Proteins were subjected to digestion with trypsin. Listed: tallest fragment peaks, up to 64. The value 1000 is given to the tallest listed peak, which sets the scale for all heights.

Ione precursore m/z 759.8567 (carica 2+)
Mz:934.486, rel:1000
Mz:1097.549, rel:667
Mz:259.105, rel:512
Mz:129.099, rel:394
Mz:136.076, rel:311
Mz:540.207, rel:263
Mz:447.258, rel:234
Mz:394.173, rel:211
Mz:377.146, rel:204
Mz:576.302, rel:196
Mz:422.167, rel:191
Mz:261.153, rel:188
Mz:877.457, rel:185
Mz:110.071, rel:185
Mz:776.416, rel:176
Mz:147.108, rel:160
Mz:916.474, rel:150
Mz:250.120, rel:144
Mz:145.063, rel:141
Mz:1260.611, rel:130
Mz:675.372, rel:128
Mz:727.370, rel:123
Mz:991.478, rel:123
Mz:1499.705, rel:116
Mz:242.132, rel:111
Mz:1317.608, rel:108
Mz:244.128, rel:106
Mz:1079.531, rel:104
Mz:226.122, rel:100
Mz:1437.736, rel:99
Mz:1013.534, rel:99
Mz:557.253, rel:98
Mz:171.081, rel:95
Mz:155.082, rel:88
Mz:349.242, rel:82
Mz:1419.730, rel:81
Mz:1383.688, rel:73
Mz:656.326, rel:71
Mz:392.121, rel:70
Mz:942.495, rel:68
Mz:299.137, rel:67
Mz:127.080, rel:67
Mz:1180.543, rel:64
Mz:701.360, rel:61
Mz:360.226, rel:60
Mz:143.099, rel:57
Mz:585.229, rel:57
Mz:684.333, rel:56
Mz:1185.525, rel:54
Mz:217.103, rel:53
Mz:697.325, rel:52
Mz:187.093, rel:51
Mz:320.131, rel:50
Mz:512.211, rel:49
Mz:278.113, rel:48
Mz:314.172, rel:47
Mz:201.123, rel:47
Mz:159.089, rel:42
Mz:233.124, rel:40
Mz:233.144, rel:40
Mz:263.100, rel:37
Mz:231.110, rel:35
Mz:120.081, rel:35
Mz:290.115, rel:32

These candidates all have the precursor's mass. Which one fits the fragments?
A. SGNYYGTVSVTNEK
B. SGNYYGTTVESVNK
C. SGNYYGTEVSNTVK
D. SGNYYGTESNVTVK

B

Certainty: 0.99
Peak labels: 261.153: y2 | 360.226: y3 | 447.258: y4 | 576.302: y5 | 675.372: y6 | 776.416: y7 | 877.457: y8 | 934.486: y9 | 1097.549: y10 | 1260.611: y11 | 145.063: b2 | 259.105: b3 | 422.167: b4 | 585.229: b5 | 244.128: y2-NH3 | 916.474: y9-H2O | 1079.531: y10-H2O | 231.110: a3 | 394.173: a4 | 201.123: internal TV | 250.120: internal NY-CO | 278.113: internal NY | 136.076: immonium Y